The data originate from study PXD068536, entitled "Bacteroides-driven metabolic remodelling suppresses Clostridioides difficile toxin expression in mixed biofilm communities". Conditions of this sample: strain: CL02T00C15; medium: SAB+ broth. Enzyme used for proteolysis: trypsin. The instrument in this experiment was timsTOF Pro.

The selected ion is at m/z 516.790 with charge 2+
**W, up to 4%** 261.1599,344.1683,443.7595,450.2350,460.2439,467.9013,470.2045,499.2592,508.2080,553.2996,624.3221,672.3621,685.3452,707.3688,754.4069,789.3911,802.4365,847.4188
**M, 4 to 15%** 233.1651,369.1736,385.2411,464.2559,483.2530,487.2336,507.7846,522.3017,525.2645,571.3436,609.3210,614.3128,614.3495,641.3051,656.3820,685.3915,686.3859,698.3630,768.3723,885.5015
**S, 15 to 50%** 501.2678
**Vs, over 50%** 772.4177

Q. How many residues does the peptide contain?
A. Residues: 10.

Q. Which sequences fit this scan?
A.
1. FLSALPEGAK	very high, 99%

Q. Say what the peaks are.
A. 501.2678 = y5, 614.3495 = y6, 685.3915 = y7, 772.4177 = y8, 885.5015 = y9, 261.1599 = b2, 483.2530 = y5-H2O, 754.4069 = y8-H2O, 233.1651 = a2, 507.7846 = parent-H2O++, 385.2411 = int(LSAL)

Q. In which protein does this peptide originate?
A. Nucleotidyltransferase (CE91St7_04950, A0A076ITC6), residues 135 to 144.